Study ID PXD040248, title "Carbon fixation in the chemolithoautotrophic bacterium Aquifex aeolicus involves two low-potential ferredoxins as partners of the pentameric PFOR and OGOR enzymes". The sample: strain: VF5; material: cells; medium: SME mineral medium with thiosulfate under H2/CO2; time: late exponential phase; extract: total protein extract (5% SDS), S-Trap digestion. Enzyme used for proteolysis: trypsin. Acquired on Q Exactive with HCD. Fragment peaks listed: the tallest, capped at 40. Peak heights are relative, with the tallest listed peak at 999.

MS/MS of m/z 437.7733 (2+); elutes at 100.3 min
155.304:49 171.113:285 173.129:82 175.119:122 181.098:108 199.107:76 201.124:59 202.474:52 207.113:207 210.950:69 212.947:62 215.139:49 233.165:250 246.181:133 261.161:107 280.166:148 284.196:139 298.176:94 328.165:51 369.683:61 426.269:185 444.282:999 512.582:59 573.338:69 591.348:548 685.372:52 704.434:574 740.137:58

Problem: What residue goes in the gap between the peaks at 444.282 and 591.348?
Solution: The interval measures 147.066 and matches phenylalanine (F), residue mass 147.068.

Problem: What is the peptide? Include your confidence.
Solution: GLLFPTVK 99%

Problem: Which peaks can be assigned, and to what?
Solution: 171.113 -> b2; 173.129 -> int(TV-CO); 181.098 -> int(PT-H2O); 199.107 -> int(PT); 201.124 -> int(TV); 233.165 -> int(LF-CO); 246.181 -> y2; 261.161 -> int(LF); 280.166 -> int(PTV-H2O); 284.196 -> b3; 298.176 -> int(PTV); 426.269 -> y4-H2O; 444.282 -> y4; 573.338 -> y5-H2O; 591.348 -> y5; 704.434 -> y6